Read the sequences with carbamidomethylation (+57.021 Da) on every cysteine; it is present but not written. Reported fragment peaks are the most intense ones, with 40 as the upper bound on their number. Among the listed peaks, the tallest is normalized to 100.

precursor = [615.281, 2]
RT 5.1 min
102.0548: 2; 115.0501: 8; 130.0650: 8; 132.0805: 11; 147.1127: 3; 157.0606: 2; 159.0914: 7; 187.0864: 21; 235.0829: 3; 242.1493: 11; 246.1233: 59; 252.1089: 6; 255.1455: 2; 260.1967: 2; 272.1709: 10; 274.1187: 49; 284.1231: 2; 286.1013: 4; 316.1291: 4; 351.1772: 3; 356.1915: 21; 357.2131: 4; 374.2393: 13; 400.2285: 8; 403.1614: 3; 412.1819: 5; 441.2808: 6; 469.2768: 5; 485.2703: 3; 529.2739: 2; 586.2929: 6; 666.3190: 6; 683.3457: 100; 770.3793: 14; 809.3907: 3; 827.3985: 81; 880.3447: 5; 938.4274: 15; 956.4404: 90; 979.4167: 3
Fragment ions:
272.1709	y2 +PR
400.2285	y3 +Q
529.2739	y4 +E
586.2929	y5 +G
683.3457	y6 +P
770.3793	y7 +S
827.3985	y8 +G
956.4404	y9 +E
274.1187	b2 +SW
403.1614	b3 +E
255.1455	y2-NH3
666.3190	y6-NH3
809.3907	y8-H2O
938.4274	y9-H2O
246.1233	a2
284.1231	internal-PGE
316.1291	internal-WE
412.1819	internal-PGEQ
102.0548	imm. E
159.0914	imm. W
Proposed peptide: SWEGSPGEQPR, confident, 99%
Mods: none; Elemental formula: C52H76N16O19; Bonds covered: 8 of 10; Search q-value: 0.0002; Order not shown by the fragments: S1-W2, P10-R11

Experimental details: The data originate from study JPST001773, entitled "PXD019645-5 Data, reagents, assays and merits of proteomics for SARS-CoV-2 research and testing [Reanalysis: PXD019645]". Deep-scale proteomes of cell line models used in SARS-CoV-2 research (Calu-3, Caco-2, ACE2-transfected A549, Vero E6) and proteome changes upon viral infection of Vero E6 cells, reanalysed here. The protease used was trypsin. Analysis was carried out on Orbitrap Fusion Lumos.